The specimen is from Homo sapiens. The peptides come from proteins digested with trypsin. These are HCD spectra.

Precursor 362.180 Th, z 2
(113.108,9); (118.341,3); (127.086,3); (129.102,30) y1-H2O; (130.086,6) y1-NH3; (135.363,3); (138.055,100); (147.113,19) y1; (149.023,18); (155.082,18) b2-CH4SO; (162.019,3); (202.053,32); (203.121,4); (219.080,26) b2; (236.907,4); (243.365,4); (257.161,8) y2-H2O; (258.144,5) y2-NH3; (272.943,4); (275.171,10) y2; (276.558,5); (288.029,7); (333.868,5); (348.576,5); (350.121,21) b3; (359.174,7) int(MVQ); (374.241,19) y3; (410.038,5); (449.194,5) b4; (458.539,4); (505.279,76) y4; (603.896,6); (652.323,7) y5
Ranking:
1. AM[Oxidation]MVQK, probability 99%
Modified residues: oxidation on M2
Formula: C29H54N8O9S2
Theoretical neutral mass: 722.3455 Da
Measured neutral mass: 722.345 Da